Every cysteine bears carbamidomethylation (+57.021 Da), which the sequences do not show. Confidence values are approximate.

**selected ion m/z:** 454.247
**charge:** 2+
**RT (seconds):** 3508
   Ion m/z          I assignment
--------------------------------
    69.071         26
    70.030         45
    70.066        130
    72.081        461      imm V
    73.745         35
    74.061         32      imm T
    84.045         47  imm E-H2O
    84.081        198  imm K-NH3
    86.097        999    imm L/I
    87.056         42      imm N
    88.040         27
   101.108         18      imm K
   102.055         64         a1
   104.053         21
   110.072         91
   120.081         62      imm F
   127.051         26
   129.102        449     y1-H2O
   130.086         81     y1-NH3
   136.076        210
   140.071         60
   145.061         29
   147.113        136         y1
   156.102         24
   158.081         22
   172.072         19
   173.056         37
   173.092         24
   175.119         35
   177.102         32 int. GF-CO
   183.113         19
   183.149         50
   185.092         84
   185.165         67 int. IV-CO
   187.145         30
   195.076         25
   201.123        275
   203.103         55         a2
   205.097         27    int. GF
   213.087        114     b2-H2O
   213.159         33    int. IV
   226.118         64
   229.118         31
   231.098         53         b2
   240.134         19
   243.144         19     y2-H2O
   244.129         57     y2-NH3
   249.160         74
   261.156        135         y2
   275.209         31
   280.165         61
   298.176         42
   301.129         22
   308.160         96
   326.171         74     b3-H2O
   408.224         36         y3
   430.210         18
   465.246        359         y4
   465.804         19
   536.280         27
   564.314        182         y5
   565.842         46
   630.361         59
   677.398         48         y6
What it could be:
#1 ETIVGFNK | 0.99
Modifications: none
Chemical formula: C41H66N10O13
Share of listed intensity explained: 67%
Bond coverage: 6 of 7
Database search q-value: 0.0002
Protein match: ATP synthase subunit beta (NEMVEDRAFT_v1g230667, A7SPP0)
Precursor neutral mass: 906.479 Da
Order taken from the database: E1-T2

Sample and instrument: Sample organism: Nematostella vectensis. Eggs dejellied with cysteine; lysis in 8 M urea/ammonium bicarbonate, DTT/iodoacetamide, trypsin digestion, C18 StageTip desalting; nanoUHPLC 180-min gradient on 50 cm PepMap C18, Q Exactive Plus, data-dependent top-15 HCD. Protein digestion was performed with trypsin. Fragmentation method: HCD.